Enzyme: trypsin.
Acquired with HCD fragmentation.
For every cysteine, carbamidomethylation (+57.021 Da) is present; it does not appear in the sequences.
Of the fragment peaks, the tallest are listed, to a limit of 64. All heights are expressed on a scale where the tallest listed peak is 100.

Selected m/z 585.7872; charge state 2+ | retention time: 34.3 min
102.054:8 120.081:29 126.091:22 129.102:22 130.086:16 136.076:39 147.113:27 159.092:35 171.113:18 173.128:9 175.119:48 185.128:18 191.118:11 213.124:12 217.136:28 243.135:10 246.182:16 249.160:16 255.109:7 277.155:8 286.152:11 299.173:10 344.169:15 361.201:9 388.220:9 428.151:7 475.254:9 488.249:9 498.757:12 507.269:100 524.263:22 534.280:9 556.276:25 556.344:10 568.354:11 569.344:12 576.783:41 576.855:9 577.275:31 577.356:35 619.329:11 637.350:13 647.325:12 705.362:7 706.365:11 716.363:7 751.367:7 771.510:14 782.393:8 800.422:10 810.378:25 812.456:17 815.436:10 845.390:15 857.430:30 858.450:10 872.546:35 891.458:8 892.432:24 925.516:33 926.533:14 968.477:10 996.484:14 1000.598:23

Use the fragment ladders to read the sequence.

The precursor at m/z 585.7872, charge 2+, has a neutral mass of 1169.560 Da.

The y-ion series, read from the C-terminus, with a start of 19.018 (water plus a proton):
y1 175.119: +156.101 = R
y2 361.201: +186.082 = W
y3 524.263: +163.062 = Y
y4 637.350: +113.087 = L/I
y5 800.422: +163.072 = Y
y6 857.430: +57.008 = G
Delta mass, final y ion to intact peptide (MH+): 313.14 = an open gap

Start at 1.007 (a proton) and follow the b series from the N-terminus:
b ion 647.325: +646.318 = an open gap
b ion 810.378: +163.053 = Y
Going from the last b ion to the whole peptide (MH+ minus water): 342.18 = perhaps R + W (order unknown)

Together the steps give [313.14 Da]GYLYWR, with each open stretch written as its mass. L stands for leucine or isoleucine, which have the same mass.

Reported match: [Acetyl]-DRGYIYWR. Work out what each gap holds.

The gap of 313.14 is [Acetyl]-DR, calculated 313.139.
Peptide mass: 1169.562 Da (calculated).

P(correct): 0.99
Peak assignments: 136.076 -> imm Y; 159.092 -> imm W; 175.119 -> y1+; 286.152 -> a2+; 344.169 -> y2-NH3+; 361.201 -> y2+; 498.757 -> y7-NH3++; 507.269 -> y7++; 524.263 -> y3+; 576.783 -> p-H2O++; 577.275 -> p-NH3++; 637.350 -> y4+; 647.325 -> b5+; 800.422 -> y5+; 810.378 -> b6+; 857.430 -> y6+